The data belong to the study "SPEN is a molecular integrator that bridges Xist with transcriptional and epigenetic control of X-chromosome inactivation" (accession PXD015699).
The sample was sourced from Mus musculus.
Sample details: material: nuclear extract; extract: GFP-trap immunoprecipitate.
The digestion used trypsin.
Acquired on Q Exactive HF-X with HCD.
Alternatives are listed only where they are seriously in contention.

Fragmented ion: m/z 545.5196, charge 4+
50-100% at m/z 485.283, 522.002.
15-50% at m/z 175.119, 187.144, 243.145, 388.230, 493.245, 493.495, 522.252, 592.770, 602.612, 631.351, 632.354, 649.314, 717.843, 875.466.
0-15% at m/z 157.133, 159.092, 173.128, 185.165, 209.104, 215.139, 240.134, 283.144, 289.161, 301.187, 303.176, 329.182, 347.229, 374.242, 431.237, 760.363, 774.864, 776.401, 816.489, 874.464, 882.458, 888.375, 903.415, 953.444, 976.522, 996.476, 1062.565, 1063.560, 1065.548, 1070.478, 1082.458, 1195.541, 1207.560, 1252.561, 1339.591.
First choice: [-17.0265]-QEELRRMEELHNQEVQK
Match confidence: 0.90
Modified residues: cyclisation to pyroglutamate on the N-terminus
Calculated monoisotopic mass: 2178.0488 Da
Mass error: +0.2 ppm
Cleavages seen: 5 of 16
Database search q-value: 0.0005
Species: Mus musculus
Neutral mass: 2178.049 Da
Residues the ladder does not order: Q1-E9, Q13-E14, V15-K17
Peak labels: 374.242 -> y(3) | 592.770 -> b(9)^2+ | 602.612 -> b(14)^3+ | 649.314 -> b(10)^2+ | 717.843 -> b(11)^2+ | 774.864 -> b(12)^2+ | 903.415 -> b(14)^2+